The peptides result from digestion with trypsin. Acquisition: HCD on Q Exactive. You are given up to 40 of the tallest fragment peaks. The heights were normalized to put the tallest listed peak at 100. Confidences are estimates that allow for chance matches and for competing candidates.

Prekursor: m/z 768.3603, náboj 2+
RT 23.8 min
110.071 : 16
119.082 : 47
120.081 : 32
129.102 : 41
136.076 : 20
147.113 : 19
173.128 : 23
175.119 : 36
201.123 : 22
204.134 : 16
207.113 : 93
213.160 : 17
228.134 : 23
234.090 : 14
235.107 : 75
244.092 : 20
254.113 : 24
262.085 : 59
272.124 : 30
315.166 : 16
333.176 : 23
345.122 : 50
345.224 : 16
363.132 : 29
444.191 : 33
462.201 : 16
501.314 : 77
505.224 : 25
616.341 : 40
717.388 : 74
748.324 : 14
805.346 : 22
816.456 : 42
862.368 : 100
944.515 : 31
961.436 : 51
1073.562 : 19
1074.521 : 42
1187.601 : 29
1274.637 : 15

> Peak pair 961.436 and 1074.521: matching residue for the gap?
Spacing 113.085 -> leucine or isoleucine (L/I), residue mass 113.084.

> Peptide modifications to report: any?
The answer is yes: carbamidomethylation on C2.

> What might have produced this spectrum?
TC(cam)TVLVGGGWGDEGK (confidence 99%)

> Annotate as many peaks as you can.
- y1-H2O, 129.102
- y1, 147.113
- y2, 204.134
- a2, 234.090
- b2, 262.085
- y3-H2O, 315.166
- y3, 333.176
- b3-H2O, 345.122
- b3, 363.132
- b4-H2O, 444.191
- b4, 462.201
- y5, 505.224
- y7, 748.324
- y8, 805.346
- y9, 862.368
- y10, 961.436
- y11, 1074.521
- y13, 1274.637

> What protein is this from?
Adenylosuccinate synthetase (purA, O26712, Methanothermobacter thermautotrophicus), residues 2 to 16.

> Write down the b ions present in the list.
b2, b3 and b4.